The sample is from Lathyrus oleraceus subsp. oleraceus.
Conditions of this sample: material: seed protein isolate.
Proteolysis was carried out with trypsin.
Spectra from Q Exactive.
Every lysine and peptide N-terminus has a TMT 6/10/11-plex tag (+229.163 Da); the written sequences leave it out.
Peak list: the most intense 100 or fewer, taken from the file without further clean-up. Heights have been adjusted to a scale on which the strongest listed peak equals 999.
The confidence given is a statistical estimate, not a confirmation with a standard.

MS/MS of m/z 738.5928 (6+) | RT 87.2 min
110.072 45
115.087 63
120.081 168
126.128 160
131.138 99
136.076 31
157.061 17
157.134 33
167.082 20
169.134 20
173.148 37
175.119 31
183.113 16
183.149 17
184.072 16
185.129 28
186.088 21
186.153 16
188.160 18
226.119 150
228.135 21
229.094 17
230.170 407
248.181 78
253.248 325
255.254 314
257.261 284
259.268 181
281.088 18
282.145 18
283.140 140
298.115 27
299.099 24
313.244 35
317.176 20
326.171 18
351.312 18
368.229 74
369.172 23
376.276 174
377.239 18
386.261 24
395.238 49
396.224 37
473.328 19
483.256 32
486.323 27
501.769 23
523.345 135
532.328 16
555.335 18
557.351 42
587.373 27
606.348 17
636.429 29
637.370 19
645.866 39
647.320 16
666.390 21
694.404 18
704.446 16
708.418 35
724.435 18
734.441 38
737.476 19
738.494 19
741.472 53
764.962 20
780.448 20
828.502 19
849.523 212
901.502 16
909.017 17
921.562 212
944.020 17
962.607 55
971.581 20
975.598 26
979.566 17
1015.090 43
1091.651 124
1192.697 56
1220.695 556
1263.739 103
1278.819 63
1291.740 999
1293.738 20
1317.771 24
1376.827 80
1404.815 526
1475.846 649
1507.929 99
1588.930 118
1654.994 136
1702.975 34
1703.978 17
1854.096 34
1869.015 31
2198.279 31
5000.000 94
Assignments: 376.276 -> y1+, 523.345 -> y2+, 636.429 -> y3+, 921.562 -> y6+, 1278.819 -> y7+, 1507.929 -> y9+, 1654.994 -> y10+, 971.581 -> y13++, 1015.090 -> y14++, 377.239 -> b1+, 849.523 -> b3+, 962.607 -> b4+, 1091.651 -> b5+, 1220.695 -> b6+, 1291.740 -> b7+, 1404.815 -> b8+, 1475.846 -> b9+, 1588.930 -> b10+, 1702.975 -> b11+, 909.017 -> b12++, 637.370 -> b7-H2O++, 694.404 -> b8-NH3++, 944.020 -> b13-NH3++, 1192.697 -> a6+, 1263.739 -> a7+, 1376.827 -> a8+, 157.134 -> int AI-CO, 185.129 -> int AI, 186.088 -> int QG, 226.119 -> int PQ, 228.135 -> int LN, 229.094 -> int NN, 283.140 -> int PQG, 396.224 -> int PQGL, 483.256 -> int PQGLS, 486.323 -> int QK, 587.373 -> int TQK, 734.441 -> int FTQK, 120.081 -> immonium F, 230.170 -> whole tag, 126.128 -> reporter ion, 131.138 -> reporter ion, 1703.978 -> b11+ isotope
Peptide: FKDLEEAIALNNSVPQGLSSSIFTQKPSTIFK
Probability correct: 99%
Elemental formula: C191[13C]16H333N43[15N]4O58
Monoisotopic mass: 4425.4971 Da
Precursor mass error: +3.6 ppm
Share of listed intensity explained: 70%
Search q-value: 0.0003
Stretches of unproven order: K2-D3, S13-L18, S20-I22, T24-Q25, P27-T29